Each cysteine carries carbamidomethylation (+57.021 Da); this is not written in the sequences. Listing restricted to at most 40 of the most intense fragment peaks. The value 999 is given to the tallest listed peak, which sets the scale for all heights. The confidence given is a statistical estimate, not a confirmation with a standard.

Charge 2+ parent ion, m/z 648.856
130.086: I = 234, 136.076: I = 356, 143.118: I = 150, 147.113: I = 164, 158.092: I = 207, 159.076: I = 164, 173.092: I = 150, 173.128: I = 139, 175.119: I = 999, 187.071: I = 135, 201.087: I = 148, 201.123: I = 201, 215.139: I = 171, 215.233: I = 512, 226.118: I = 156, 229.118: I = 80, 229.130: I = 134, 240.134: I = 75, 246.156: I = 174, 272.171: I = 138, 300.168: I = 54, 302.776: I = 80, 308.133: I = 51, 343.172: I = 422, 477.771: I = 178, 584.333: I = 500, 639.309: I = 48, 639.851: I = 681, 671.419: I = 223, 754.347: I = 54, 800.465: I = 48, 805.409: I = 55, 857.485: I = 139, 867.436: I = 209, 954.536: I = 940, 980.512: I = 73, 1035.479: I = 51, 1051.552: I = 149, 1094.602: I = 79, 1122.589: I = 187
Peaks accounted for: 175.119 (y1+ +R), 246.156 (y2+ +A), 671.419 (y7+), 800.465 (y8+ +E), 857.485 (y9+ +G), 954.536 (y10+ +P), 477.771 (y10++), 584.333 (y12++ +GR), 187.071 (b2+ +EG), 343.172 (b3+ +R), 754.347 (b8+), 867.436 (b9+ +I), 980.512 (b10+ +L), 1051.552 (b11+ +A), 1122.589 (b12+ +A), 158.092 (y1-NH3+), 229.130 (y2-NH3+), 300.168 (y3-NH3+), 159.076 (a2+), 639.851 (p-H2O++)
Candidates:
  EGRPGEGAILAAR (0.99)
Calculated monoisotopic mass: 1295.6946 Da; Intensity explained: 65%; Bond coverage: 11 of 12; Precursor neutral mass: 1295.697 Da; Residues whose order the peaks leave open: G7-A8

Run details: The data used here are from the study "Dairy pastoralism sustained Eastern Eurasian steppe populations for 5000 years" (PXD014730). The sample: organism: Homo sapiens (ancient); material: dental calculus; extract: demineralized, SP3 protein extraction. The protein sample was treated with trypsin for digestion. MS instrument: Q Exactive.